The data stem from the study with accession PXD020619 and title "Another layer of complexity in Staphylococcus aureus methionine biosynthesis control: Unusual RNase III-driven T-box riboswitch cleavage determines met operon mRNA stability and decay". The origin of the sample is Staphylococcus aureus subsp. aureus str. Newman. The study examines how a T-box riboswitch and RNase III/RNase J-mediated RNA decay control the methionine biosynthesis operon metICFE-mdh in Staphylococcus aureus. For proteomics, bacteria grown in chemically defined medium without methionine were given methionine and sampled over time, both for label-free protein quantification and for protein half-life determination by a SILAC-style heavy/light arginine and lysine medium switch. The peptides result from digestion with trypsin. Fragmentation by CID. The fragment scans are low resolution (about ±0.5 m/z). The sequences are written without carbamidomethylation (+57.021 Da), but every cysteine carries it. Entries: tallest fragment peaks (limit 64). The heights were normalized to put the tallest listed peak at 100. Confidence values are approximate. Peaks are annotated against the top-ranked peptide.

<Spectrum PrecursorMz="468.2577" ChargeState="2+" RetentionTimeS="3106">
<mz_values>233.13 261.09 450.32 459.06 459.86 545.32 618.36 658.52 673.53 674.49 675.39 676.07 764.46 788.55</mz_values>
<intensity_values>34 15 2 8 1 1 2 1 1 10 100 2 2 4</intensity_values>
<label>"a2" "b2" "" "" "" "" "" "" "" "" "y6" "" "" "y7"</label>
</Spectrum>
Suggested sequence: FIGNSYVK[Label:13C(6)15N(2)], probability 85%
Modified residues: a heavy SILAC label on K8
Molecular formula: C38[13C]6H66N8[15N]2O12
Order not shown by the fragments: G3-K8